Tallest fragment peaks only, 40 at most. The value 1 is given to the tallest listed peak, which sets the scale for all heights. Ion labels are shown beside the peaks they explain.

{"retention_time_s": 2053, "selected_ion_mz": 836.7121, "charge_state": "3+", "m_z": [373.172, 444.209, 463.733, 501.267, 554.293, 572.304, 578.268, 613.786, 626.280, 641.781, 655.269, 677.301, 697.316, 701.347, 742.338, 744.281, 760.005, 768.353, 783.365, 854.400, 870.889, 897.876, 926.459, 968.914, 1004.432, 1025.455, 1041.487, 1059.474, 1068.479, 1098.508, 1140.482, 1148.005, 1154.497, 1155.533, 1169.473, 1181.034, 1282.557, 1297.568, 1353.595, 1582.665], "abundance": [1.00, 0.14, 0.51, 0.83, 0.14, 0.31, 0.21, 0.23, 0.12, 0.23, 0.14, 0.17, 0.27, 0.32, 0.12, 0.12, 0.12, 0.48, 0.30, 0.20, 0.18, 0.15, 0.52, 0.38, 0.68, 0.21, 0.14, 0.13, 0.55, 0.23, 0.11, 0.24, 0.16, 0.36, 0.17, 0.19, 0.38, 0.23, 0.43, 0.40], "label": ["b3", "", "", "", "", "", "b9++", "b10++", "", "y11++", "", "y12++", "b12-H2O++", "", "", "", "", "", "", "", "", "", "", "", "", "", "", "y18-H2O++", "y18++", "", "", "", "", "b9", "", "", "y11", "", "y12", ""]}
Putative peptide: DKEEEQPLWAANENSVQM[Oxidation]MRS [unlikely, 35%] / DKEEEQPLWAANENSVQMM[Oxidation]RS [unlikely, 25%]
Positional isomers that this scan does not fully resolve.

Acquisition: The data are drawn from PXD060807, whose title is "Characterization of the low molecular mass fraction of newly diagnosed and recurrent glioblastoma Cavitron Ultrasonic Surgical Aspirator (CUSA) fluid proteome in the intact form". The sample is from Homo sapiens. Conditions of this sample: material: CUSA fluid from tumor core; clinical group: newly diagnosed glioblastoma; extract: <10 kDa filtrate, intact peptides (FASP); pooling: pooled across patients. No protease digestion was performed before the peptides were measured. MS/MS acquired on LTQ Orbitrap Elite.